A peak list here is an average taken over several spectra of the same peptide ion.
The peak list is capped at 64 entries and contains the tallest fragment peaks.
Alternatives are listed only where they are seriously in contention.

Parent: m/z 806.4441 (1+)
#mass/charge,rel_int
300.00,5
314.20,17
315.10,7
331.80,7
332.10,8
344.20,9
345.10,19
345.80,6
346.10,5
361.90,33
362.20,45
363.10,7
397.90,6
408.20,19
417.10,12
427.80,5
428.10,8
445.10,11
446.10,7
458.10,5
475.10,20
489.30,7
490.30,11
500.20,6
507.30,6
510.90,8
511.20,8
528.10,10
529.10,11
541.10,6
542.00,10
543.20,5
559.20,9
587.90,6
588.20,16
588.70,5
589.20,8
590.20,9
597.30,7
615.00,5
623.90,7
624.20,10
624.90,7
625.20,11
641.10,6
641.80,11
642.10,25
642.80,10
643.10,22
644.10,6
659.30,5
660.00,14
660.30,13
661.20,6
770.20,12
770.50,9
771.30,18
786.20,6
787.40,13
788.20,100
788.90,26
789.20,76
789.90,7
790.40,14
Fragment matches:
m/z 362.20: y3
m/z 475.10: y4
m/z 588.20: y5
m/z 332.10: b3
m/z 445.10: b4
m/z 559.20: b5
m/z 660.30: b6
m/z 642.10: b6-H2O
m/z 417.10: a4
m/z 788.20: p-H2O
m/z 363.10: y3 13C
m/z 661.20: b6 13C
Proposed peptides:
- MSLINTK (confident, 99%)
Theoretical neutral mass: 805.4368 Da | Matched intensity: 32% | Protein: Alkyl hydroperoxide reductase C (ahpC, P0AE08) | Position in protein: 1-7 | Residues whose order the peaks leave open: M1-S2

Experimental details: The sample was obtained from Escherichia coli. Fragmentation was carried out by CID. Fragment m/z values are accurate only to about 0.5.